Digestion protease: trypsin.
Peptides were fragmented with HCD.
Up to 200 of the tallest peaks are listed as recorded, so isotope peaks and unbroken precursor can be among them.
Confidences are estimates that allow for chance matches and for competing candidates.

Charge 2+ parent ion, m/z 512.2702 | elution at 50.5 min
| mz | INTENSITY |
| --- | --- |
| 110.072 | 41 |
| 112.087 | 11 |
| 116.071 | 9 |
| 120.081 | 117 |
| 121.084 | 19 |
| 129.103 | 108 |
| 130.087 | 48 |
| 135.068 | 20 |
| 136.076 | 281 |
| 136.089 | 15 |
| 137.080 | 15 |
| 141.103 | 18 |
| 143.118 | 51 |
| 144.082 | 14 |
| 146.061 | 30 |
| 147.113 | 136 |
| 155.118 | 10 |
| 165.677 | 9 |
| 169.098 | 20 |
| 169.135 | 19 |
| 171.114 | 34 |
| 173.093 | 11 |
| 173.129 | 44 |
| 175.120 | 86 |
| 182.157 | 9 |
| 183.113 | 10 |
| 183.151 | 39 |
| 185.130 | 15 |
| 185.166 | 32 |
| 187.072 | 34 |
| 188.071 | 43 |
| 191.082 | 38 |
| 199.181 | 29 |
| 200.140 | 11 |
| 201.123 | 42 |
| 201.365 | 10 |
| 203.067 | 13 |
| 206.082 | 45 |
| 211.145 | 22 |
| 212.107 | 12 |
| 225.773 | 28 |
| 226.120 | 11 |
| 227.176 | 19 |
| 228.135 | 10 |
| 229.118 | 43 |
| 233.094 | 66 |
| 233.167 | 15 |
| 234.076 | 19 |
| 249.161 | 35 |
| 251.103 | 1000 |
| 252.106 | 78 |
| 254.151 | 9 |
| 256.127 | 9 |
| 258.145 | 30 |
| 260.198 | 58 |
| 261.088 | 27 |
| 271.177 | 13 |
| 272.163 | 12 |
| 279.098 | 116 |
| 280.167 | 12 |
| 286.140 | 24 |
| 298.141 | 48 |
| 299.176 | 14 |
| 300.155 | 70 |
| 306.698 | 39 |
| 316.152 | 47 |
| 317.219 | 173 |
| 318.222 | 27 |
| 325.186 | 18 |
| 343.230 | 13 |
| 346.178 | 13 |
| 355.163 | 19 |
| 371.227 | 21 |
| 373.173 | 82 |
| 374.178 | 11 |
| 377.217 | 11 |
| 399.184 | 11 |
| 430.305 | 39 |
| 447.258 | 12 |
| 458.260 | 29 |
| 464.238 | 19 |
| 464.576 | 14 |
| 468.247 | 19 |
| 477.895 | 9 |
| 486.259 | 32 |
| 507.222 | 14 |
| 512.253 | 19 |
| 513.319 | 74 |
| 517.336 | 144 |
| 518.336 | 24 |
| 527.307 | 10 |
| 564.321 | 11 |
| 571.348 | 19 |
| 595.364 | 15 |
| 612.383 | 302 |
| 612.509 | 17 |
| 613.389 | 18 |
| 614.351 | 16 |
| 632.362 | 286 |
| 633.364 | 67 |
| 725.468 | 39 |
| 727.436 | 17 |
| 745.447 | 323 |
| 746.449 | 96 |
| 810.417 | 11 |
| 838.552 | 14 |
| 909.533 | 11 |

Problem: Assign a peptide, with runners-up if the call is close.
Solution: {"DYLDSIGLK": "99%"}

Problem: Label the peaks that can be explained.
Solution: y1-H2O 129.103, y1-NH3 130.087, imm(Y) 136.076, imm(Y) iso1 137.080, internal-IG-CO 143.118, y1 147.113, internal-IG 171.114, internal-SI-CO 173.129, internal-SI-H2O 183.113, internal-SI 201.123, internal-DS 203.067, internal-LD 229.118, a2 251.103, a2 iso1 252.106, internal-SIG 258.145, y2 260.198, b2-H2O 261.088, b2 279.098, internal-LDS-H2O 298.141, internal-LDS 316.152, y3 317.219, y3 iso1 318.222, internal-SIGL 371.227, internal-DSIG 373.173, internal-DSIG iso1 374.178, y4 430.305, y5 517.336, y5 iso1 518.336, y6-H2O 614.351, y6 632.362, y6 iso1 633.364, y7-H2O 727.436, y7 745.447, y7 iso1 746.449

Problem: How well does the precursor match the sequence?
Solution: The error is -2.5 ppm, given a calculated m/z of 512.2715.

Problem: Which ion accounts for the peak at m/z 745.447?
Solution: m/z 745.447 is y7: the last 7 residues (LDSIGLK), charge 1+.

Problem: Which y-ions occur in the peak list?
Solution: y1, y2, y3, y4, y5, y6 and y7.